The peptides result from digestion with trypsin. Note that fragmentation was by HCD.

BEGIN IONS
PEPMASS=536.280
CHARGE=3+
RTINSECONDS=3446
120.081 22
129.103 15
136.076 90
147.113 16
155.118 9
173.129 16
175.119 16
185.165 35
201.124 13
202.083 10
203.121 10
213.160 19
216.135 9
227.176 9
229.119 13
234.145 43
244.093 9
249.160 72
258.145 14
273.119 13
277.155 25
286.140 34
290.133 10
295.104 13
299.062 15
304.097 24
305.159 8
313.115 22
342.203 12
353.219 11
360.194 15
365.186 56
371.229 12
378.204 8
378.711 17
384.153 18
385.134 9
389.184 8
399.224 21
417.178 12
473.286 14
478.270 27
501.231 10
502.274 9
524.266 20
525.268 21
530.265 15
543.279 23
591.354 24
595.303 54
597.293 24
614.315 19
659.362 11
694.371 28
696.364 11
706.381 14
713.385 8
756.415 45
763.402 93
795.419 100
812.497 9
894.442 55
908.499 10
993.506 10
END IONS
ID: LVENSAVMGDLLMSK (99%)
Modified residues: none | Formula: C68H119N17O23S2 | Calculated mass: 1605.8106 Da | Bond coverage: 12 of 14 | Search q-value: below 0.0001 | Order not fixed by the main ion series: L1-V2, N4-S5
Marked peaks: {"129.103": "y(1)-H2O", "147.113": "y(1)", "185.165": "a(2)", "213.160": "b(2)", "216.135": "y(2)-H2O", "234.145": "y(2)", "258.145": "int. SAV", "273.119": "int. NSA", "286.140": "int. GDL", "304.097": "int. MGD", "342.203": "b(3)", "365.186": "y(3)", "389.184": "int. SAVM", "399.224": "int. GDLL", "417.178": "int. MGDL", "478.270": "y(4)", "524.266": "y(10)-NH3^2", "525.268": "b(5)-H2O", "543.279": "b(5)", "591.354": "y(5)", "597.293": "b(6)-NH3", "614.315": "b(6)", "696.364": "b(7)-NH3", "706.381": "y(6)", "713.385": "b(7)", "763.402": "y(7)", "894.442": "y(8)", "993.506": "y(9)"}
Probable co-eluting peptide: YLTVAAMFR (2+, m/z 536.29): y(1) 175.119, b(2) 277.155, b(3) 378.204, y(5) 595.303, y(6) 694.371, y(7) 795.419, y(8) 908.499